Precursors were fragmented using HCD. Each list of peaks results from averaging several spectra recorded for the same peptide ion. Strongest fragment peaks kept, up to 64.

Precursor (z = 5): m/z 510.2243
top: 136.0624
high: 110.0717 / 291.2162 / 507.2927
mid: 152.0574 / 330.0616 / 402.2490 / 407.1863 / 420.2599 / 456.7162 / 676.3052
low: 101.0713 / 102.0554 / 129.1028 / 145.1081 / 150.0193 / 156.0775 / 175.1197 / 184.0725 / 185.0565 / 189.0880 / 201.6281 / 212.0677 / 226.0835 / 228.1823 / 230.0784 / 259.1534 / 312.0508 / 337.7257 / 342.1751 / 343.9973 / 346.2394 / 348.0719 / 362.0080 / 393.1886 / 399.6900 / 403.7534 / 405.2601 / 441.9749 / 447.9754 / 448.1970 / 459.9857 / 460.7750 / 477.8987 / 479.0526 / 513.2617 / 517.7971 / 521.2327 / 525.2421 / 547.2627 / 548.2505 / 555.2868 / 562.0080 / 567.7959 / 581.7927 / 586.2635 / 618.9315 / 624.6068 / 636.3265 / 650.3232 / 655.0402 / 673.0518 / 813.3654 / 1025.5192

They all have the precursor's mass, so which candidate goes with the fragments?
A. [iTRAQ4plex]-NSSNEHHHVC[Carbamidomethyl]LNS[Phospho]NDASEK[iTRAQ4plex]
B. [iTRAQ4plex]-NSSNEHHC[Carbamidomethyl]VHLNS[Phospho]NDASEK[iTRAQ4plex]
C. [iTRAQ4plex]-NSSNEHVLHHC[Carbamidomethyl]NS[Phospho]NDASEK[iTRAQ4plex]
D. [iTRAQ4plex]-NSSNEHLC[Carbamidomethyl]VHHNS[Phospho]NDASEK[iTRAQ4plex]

C, that is, [iTRAQ4plex]-NSSNEHVLHHC[Carbamidomethyl]NS[Phospho]NDASEK[iTRAQ4plex]. Count the b and y ions that match: 11 for A, 11 for B, 15 for C and 11 for D.

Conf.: 90%
Close rivals: [iTRAQ4plex]-NSSNEHVLHHC[Carbamidomethyl]NSNDAS[Phospho]EK[iTRAQ4plex] (5%)
Assignments (best match):
- y1, 291.2162
- immonium H, 110.0717
- y3, 507.2927
- b6^2+, 407.1863
- b5, 676.3052
- y2, 420.2599
- y2-H2O, 402.2490
- b7^2+, 456.7162
- y14^3+, 624.6068
- intact tag, 145.1081
- b12^3+, 525.2421
- immonium E, 102.0554
- b4, 547.2627
- b9^2+, 581.7927
- internal-LHHC[Carbamidomethyl], 548.2505
- b6, 813.3654
- internal-ND, 230.0784
- b1, 259.1534
- y2-H2O^2+, 201.6281
- b8, 1025.5192
- b8^2+, 513.2617
- b10^2+, 650.3232